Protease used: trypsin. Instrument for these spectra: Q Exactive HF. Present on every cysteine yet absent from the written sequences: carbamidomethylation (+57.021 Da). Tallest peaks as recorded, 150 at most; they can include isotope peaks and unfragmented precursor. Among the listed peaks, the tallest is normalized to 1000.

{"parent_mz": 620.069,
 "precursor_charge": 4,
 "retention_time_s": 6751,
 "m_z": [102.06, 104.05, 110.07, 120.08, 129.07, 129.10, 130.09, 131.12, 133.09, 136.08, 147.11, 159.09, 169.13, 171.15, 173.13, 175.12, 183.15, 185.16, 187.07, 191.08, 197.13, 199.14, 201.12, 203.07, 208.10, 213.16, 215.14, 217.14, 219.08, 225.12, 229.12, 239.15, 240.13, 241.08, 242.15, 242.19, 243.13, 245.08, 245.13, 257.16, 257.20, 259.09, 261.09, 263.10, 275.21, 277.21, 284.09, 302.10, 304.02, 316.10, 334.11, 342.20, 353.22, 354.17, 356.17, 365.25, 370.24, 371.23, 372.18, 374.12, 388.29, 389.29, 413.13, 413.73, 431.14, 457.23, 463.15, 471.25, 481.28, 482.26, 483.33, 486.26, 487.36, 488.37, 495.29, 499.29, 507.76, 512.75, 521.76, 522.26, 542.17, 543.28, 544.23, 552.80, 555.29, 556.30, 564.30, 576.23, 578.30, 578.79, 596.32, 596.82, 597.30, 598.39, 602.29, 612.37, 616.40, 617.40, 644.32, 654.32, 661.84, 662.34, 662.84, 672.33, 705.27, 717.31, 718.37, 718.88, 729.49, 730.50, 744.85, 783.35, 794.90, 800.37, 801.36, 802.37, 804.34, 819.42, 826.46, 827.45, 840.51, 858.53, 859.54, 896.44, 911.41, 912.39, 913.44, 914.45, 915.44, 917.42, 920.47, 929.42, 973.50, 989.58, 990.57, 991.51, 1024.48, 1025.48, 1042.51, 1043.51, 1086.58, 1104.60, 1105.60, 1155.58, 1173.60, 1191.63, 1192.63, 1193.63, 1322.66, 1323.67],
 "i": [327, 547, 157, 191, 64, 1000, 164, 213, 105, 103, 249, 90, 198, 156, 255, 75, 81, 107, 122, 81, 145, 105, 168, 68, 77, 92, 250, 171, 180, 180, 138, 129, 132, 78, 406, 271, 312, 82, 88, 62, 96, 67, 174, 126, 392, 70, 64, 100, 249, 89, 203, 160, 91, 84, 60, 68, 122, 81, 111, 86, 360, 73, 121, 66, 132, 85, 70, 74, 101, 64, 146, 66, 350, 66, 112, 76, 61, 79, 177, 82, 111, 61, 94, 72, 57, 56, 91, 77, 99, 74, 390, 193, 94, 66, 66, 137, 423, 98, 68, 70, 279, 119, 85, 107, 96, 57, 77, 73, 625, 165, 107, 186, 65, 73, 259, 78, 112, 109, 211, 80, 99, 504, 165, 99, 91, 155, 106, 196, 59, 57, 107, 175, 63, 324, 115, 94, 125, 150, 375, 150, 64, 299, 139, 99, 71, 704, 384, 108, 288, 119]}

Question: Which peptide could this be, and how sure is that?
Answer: {"IQKIEN[Deamidated]GEELMSDMELEVLKK": "95%"}

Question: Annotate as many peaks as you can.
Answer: 102.06 = immonium E | 104.05 = immonium M | 129.10 = y1-H2O | 130.09 = y1-NH3 | 147.11 = y1 | 185.16 = int(VL-CO) | 187.07 = int(GE) | 191.08 = int(MS-CO) | 201.12 = int(EV-CO) | 203.07 = int(SD) | 213.16 = int(VL) | 215.14 = int(IE-CO) | 217.14 = int(LM-CO) | 219.08 = int(MS) | 225.12 = b2-NH3 | 229.12 = int(EV) | 241.08 = int(EE-H2O) | 242.15 = b2 | 242.19 = int(KI) | 243.13 = int(IE) | 245.08 = int(EN[Deamidated]) | 245.13 = int(LM) | 257.16 = int(QK) | 257.20 = y2-H2O | 259.09 = int(EE) | 261.09 = int(ME) | 275.21 = y2 | 284.09 = int(EN[Deamidated]G-H2O) | 302.10 = int(EN[Deamidated]G) | 334.11 = int(MSD) | 342.20 = int(LEV) | 353.22 = b3-NH3 | 354.17 = int(EEL-H2O) | 365.25 = y6²⁺ | 370.24 = b3 | 371.23 = int(KIE) | 372.18 = int(EEL) | 388.29 = y3 | 389.29 = y3+i | 431.14 = int(EN[Deamidated]GE) | 457.23 = b8²⁺ | 463.15 = int(SDME) | 471.25 = int(ELEV) | 483.33 = b4 | 486.26 = int(KIEN[Deamidated]) | 487.36 = y4 | 488.37 = y4+i | 495.29 = y8²⁺ | 499.29 = int(QKIE) | 512.75 = b9-H2O²⁺ | 521.76 = b9²⁺ | 522.26 = b9²⁺+i | 552.80 = y9²⁺ | 578.30 = b10²⁺ | 596.32 = y10²⁺ | 596.82 = y10²⁺+i | 598.39 = y5-H2O | 612.37 = b5 | 616.40 = y5 | 617.40 = y5+i | 661.84 = y11²⁺ | 662.34 = y11²⁺+i | 662.84 = y11²⁺+2i | 718.37 = y12²⁺ | 718.88 = y12²⁺+i | 729.49 = y6 | 730.50 = y6+i | 744.85 = b13²⁺ | 801.36 = b14-H2O²⁺ | 840.51 = y7-H2O | 858.53 = y7 | 859.54 = y7+i | 896.44 = b8-NH3 | 989.58 = y8 | 1024.48 = b9-H2O | 1025.48 = b9-NH3 | 1042.51 = b9 | 1043.51 = b9+i | 1086.58 = y9-H2O | 1104.60 = y9 | 1105.60 = y9+i | 1155.58 = b10 | 1191.63 = y10 | 1192.63 = y10+i | 1193.63 = y10+2i | 1322.66 = y11 | 1323.67 = y11+i

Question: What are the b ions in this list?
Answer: b2, b3, b4, b5, b8, b9, b10 and b13.

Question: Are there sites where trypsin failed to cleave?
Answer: The number of missed sites is 2: after K3 and K20.

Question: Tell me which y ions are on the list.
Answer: y1, y2, y3, y4, y5, y6, y7, y8, y9, y10, y11 and y12.

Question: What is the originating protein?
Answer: DUF465 domain-containing protein (HCBAA847_2110, A0AAI8QHS5), residues 33 to 53.